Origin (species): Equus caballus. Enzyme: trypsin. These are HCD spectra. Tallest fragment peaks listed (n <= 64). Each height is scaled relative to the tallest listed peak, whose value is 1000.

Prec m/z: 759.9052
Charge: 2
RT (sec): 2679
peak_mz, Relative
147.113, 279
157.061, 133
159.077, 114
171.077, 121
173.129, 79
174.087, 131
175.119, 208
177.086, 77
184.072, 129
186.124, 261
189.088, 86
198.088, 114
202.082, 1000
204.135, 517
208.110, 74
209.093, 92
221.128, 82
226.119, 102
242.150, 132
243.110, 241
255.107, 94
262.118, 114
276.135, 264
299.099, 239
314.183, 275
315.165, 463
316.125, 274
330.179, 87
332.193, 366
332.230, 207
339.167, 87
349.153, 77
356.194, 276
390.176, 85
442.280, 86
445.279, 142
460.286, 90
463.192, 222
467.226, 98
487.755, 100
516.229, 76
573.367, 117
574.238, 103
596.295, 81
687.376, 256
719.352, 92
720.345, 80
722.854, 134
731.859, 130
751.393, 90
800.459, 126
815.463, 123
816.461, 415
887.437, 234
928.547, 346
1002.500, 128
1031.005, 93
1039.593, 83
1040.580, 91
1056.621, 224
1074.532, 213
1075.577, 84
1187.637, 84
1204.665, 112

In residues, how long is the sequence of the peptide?
Residues: 13.

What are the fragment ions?
147.113 y1, 186.124 y2-H2O, 204.135 y2, 226.119 b2-NH3, 314.183 y3-H2O, 315.165 y3-NH3, 316.125 NSN internal, 330.179 b3, 332.193 y3, 349.153 SNF internal, 356.194 QLN internal, 390.176 NFQ internal, 445.279 y4, 463.192 NSNF internal, 687.376 y6, 719.352 b6, 751.393 precursor-NH3++, 800.459 y7, 1074.532 b9, 1075.577 y9, 1187.637 b10

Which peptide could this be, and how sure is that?
- KNSNFQLNQLQGK | 90%
- NSNFQLNQLQGKK | 10%
Different peptides fit this precursor.

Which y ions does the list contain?
y1, y2, y3, y4, y6, y7 and y9.

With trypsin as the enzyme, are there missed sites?
No cut occurred after K1, so the count is 1.

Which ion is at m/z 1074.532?
Peak m/z 1074.532 -> b9: the first 9 residues (KNSNFQLNQ), charge 1+.

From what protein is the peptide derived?
Serotransferrin (TF, P27425), residues 119 to 131; number of other genes with the same peptide: 1.